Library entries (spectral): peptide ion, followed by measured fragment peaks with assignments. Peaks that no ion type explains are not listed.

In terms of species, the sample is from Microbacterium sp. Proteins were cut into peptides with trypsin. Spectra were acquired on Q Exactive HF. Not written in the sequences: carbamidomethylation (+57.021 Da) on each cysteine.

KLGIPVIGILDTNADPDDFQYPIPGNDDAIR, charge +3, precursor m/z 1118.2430
276.1342|2.4 "int(FQ)"
328.1124|11.9 "int(DPD)"
359.2413|11.0 "y(3)"
367.2329|3.1 "int(GIPV)"
384.2935|3.0 "a(4)"
412.2926|12.1 "b(4)"
429.2076|2.5 "y(8)(2+)"
474.2670|6.4 "y(4)"
480.3154|3.4 "int(PVIGI)"
603.2407|10.0 "int(PDDFQ)"
608.4097|6.8 "b(6)"
721.4951|10.0 "b(7)"
760.3582|2.2 "y(7)"
857.4111|100.0 "y(8)"
891.6021|8.6 "b(9)"
970.4908|3.7 "y(9)"
1004.6901|6.2 "b(10)"
1067.5472|90.8 "y(10)"
1230.6116|24.0 "y(11)"
1341.6517|3.6 "y(12)-17"
1358.6667|3.2 "y(12)"
1405.8408|2.4 "b(14)"
1520.8721|23.8 "b(15)"
2286.1675|2.5 "b(21)"
Confidence in the match: 99%

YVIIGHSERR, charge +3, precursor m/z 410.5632
86.0969|35.7 "imm L/I"
110.0719|12.0 "imm H"
112.0870|4.1 "imm R-17"
136.0755|100.0 "imm Y"
175.1188|24.2 "y(1)"
235.1441|52.1 "a(2)"
263.1385|14.1 "b(2)"
331.2191|4.4 "y(2)"
371.1896|12.1 "y(6)(2+)"
427.7311|13.3 "y(7)(2+)"
475.7563|3.2 "y(8)-17(2+)"
484.2758|40.8 "y(8)(2+)"
724.3452|5.8 "y(6)-17"
Confidence in the match: 99%

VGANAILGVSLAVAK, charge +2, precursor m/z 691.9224
129.1029|7.2 "a(2)"
157.0972|30.3 "b(2)"
186.0869|22.1 "int(AN)"
218.1500|24.0 "y(2)"
243.1084|11.5 "int(GAN)"
272.1582|7.3 "int(SLA)"
299.1715|20.3 "int(NAI)"
314.1459|58.2 "int(GANA)"
317.2172|7.8 "y(3)"
342.1740|12.1 "b(4)"
388.2538|23.0 "y(4)"
396.1883|29.2 "b(5)-17"
413.2144|25.4 "b(5)"
501.3416|8.0 "y(5)"
526.2881|7.6 "b(6)"
588.3668|20.1 "y(6)"
687.4366|9.0 "y(7)"
744.4608|96.9 "y(8)"
857.5435|100.0 "y(9)"
970.6249|44.1 "y(10)"
1041.6521|23.4 "y(11)"
Confidence in the match: 99%